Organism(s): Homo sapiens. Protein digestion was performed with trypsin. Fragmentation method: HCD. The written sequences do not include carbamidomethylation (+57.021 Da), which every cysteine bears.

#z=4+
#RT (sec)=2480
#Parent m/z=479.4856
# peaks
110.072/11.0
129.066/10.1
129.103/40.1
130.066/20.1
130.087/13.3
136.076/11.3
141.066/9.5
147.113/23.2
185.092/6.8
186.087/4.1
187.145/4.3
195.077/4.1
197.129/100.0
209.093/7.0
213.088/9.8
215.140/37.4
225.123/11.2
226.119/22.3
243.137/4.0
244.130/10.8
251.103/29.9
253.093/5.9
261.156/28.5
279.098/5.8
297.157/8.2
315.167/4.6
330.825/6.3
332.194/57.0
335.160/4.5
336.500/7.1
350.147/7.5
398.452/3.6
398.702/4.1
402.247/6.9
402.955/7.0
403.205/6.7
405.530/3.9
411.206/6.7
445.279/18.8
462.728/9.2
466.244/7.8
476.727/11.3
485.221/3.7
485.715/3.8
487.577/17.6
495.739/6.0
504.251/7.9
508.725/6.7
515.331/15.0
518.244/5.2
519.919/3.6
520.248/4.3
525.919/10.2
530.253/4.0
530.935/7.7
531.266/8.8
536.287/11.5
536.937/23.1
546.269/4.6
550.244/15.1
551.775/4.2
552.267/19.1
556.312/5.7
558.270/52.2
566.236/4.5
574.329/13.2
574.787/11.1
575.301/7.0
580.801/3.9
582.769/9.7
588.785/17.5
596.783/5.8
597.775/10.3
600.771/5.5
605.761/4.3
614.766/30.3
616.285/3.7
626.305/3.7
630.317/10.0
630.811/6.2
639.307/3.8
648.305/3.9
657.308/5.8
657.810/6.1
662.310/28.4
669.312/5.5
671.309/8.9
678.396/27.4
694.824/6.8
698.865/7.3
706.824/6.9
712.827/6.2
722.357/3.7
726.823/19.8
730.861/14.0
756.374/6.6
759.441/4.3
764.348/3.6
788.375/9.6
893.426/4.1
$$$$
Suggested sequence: ELPDHYRPWM(+15.99)EIANK, probability 0.99
Modified residues: oxidation on M10 | Formula: C86H127N23O25S | Matched intensity: 43% | Backbone bonds with an ion: 9 of 14 | Observed mass: 1913.913 Da | Order taken from the database: E1-L2, H5-Y6, R7-M10
Peak assignments: 110.07 immonium H; 129.10 y1-H2O; 130.09 y1-NH3; 136.08 immonium Y; 147.11 y1; 215.14 a2; 225.12 b2-H2O; 243.14 b2; 244.13 y2-NH3; 261.16 y2; 315.17 y3-NH3; 332.19 y3; 350.15 int(PDH); 445.28 y4; 487.58 y11+++; 525.92 y12+++; 552.27 b13+++; 556.31 y5-H2O; 558.27 y13+++; 580.80 y9++; 588.79 b9-H2O++; 662.31 b10-H2O++; 669.31 int(PDHYR); 671.31 b10++; 698.87 y11-CH4SO++; 726.82 b11-H2O++; 730.86 y11++; 756.37 y12-CH4SO++; 788.38 y12++